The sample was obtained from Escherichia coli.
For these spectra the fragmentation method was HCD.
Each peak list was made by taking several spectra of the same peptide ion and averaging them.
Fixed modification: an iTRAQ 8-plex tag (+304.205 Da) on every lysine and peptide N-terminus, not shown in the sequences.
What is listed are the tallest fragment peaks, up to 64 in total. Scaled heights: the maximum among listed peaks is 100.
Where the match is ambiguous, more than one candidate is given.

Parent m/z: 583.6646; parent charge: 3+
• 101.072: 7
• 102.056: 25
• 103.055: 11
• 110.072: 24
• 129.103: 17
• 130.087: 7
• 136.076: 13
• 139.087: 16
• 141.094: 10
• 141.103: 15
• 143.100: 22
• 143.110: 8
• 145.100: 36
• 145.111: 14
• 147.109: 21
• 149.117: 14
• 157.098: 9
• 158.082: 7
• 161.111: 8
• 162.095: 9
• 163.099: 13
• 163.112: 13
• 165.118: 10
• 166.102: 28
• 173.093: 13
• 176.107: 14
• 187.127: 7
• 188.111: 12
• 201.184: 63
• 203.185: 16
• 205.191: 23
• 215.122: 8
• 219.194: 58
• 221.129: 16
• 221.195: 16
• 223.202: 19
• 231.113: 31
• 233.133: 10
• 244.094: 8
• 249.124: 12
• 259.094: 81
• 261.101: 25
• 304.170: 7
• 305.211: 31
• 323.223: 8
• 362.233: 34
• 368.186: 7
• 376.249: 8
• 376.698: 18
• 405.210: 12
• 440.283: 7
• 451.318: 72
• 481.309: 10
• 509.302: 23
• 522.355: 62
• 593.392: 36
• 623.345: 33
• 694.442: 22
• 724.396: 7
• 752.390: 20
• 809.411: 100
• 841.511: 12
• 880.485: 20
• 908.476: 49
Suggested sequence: GFNEGVFTAAK
Confidence in the match: very high
Could also be: nothing close
Molecular formula: C66[13C]14H125N19[15N]2O22 | Theoretical neutral mass: 1747.9718 Da | Protein match: Dihydroorotase (pyrC, P05020)
Assignments: 451.318 (y1), 522.355 (y2), 593.392 (y3), 694.442 (y4), 841.511 (y5), 362.233 (b1), 509.302 (b2), 623.345 (b3), 752.390 (b4), 809.411 (b5), 908.476 (b6), 481.309 (a2), 724.396 (a4), 880.485 (a6), 304.170 (int(GVF)), 405.210 (int(GVFT)), 102.056 (immonium E), 305.211 (intact tag)